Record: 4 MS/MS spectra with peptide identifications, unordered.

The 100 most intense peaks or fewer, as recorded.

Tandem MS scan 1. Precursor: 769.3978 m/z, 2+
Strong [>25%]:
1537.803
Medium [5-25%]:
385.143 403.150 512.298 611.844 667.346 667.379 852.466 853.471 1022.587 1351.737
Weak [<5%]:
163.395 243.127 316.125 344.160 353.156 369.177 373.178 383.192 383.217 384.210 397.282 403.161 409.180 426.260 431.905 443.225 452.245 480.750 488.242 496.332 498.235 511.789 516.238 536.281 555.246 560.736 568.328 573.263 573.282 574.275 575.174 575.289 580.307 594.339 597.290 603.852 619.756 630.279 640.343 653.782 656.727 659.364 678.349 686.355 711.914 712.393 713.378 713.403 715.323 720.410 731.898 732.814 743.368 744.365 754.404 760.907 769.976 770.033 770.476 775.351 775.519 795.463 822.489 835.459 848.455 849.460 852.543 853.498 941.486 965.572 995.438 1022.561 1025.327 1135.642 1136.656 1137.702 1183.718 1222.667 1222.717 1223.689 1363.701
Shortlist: {"DAESLGLGKSYLER": "99%"}
Formula: C66H108N18O24
Assigned peaks: b4-H2O+ (385.143); b4+ (403.150); a5+ (488.242); y9++ (511.789); b5+ (516.238); b6-H2O+ (555.246); y10++ (568.328); b6+ (573.263); y4+ (580.307); y11++ (611.844); y5+ (667.346); b8+ (743.368); y7+ (852.466); y7+ isotope (853.471); y9+ (1022.561); y10+ (1135.642); y11+ (1222.667); y12+ (1351.737); b13+ (1363.701); precursor+ (1537.803)

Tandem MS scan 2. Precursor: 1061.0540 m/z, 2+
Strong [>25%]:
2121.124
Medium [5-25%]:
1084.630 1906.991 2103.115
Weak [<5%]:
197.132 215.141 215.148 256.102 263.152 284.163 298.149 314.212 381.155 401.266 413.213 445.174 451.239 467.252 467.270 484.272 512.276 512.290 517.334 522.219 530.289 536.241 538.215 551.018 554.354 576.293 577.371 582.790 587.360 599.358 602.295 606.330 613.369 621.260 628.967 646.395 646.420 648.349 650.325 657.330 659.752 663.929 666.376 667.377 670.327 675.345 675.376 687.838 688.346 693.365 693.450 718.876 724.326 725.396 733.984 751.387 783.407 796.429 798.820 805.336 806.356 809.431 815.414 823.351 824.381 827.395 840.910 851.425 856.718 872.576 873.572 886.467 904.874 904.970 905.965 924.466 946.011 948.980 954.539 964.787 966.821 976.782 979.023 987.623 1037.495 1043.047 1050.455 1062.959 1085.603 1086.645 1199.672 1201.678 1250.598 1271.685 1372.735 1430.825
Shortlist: {"TIVSEYGTADPDLLEEKLK": "90%"}
Formula: C94H153N21O34
Assigned peaks: b2-H2O+ (197.132); b2+ (215.141); b3+ (314.212); b5-H2O+ (512.276); y4+ (517.334); b5+ (530.289); y5+ (646.395); b6-H2O+ (675.345); b6+ (693.365); y14++ (796.429); b8+ (851.425); b18-H2O++ (979.023); b10+ (1037.495); y9+ (1084.630); y10+ (1199.672); y17+ (1906.991); precursor+ (2121.124)

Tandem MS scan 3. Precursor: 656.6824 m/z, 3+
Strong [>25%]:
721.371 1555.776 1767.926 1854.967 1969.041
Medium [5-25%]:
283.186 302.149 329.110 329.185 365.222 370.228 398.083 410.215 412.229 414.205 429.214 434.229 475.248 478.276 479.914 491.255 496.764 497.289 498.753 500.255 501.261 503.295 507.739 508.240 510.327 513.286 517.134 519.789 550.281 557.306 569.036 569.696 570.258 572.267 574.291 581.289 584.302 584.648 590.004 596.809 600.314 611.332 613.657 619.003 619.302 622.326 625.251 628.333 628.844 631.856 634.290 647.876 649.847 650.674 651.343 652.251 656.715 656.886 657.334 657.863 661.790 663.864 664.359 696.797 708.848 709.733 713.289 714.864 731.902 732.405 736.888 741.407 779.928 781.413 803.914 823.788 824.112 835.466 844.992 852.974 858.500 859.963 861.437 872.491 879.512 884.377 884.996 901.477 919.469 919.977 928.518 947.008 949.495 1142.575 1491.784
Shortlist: {"ISVLNDALKSM[Oxidation]YNAEKR": "98%"}
Formula: C84H142N24O28S
Protein: Small ribosomal subunit protein uS8z/uS8w (RPS15AA, P42798)
Assigned peaks: internal AEK (329.185); internal LNDA (414.205); y4+ (503.295); y8++ (507.739); y8++ isotope (508.240); y5-NH3+ (600.314); y10++ (628.333); y11-CH4SO++ (631.856); precursor-H2O+++ (650.674); y11++ (663.864); y12++ (721.371); y16-NH3++ (919.469); y16-NH3++ isotope (919.977); y9+ (1142.575); y13+ (1555.776); y15+ (1767.926); y16+ (1854.967)

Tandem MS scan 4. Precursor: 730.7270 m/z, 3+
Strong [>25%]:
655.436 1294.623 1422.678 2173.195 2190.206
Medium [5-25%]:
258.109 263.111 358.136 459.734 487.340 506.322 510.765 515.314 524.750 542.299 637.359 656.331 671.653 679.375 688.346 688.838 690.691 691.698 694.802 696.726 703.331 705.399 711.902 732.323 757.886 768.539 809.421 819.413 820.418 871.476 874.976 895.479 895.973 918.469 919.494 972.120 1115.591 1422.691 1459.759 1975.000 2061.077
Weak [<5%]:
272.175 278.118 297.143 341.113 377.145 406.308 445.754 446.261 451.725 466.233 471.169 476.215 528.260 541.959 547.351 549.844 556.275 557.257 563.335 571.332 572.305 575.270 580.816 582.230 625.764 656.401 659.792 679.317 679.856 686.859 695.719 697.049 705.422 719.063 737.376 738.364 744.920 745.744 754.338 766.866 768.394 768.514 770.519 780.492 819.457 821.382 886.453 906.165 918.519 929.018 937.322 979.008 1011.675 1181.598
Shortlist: {"AGGEKVYNVFDNQLPAALKR": "90%"}
Formula: C98H156N28O29
Assigned peaks: b9++ (459.734); y4+ (487.340); b6+ (542.299); y10++ (563.335); y6+ (655.436); b7-NH3+ (688.346); b13-NH3++ (703.331); b14++ (768.394); y7+ (768.514); b8+ (819.413); b8+ isotope (820.418); b9+ (918.469); b12+ (1294.623); b13+ (1422.678)

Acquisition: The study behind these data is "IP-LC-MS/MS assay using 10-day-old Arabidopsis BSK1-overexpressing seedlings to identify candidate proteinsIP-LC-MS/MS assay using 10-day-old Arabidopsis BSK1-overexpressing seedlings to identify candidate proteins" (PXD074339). Species sampled: Arabidopsis thaliana. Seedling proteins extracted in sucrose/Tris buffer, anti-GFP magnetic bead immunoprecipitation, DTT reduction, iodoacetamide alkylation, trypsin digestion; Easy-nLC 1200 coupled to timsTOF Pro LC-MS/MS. Conditions of this sample: material: seedlings; time: 10 days; extract: anti-GFP immunoprecipitation. Protein cleavage by trypsin. The instrument was timsTOF Pro, and the fragmentation method was CID.